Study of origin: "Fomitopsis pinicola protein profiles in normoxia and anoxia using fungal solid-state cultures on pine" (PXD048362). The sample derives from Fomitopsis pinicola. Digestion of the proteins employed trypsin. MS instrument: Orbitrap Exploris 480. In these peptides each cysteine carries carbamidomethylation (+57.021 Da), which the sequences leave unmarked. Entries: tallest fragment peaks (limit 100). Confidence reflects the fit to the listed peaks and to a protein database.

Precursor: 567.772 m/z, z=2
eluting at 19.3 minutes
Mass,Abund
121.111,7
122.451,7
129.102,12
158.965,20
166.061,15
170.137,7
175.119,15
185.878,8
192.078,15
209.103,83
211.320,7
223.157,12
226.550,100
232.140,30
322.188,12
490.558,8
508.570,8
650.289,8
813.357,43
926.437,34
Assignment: AHIYMTADGR, 99%
Modifications: none; Formula: C48H75N15O15S; Explained intensity: 50%; Backbone bonds with an ion: 5 of 9; Observed mass: 1133.529 Da
Ion assignments:
175.119 → y1
209.103 → b2
232.140 → y2
322.188 → b3
650.289 → y6
813.357 → y7
926.437 → y8